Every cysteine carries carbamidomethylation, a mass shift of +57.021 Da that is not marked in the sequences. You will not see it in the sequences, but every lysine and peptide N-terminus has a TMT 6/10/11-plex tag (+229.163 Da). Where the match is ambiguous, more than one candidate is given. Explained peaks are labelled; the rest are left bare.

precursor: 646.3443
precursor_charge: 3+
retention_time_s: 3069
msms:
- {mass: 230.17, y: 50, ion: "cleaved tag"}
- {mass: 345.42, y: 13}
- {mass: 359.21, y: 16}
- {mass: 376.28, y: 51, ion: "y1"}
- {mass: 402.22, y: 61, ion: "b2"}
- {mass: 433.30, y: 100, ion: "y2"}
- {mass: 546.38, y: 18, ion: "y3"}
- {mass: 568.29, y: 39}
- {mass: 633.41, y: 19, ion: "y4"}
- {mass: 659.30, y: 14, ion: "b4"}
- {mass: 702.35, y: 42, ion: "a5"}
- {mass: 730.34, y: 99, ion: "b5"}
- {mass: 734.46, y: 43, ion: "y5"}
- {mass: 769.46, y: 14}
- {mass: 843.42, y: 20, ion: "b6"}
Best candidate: GDPCALCSLTSIGK (prob. 0.99)
Modifications: only the fixed ones | Monoisotopic mass: 1936.0164 Da | Precursor error: -2.7 ppm | Intensity explained: 87% | Bonds covered: 9 of 13 | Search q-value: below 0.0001 | Measured neutral mass: 1936.011 Da

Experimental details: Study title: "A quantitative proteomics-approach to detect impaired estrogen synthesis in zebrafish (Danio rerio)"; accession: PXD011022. The sample analysed here came from Danio rerio. Recorded for this sample: material: testis; time: 21 days exposure. Proteins were digested with trypsin. Mass spectrometer: Q Exactive.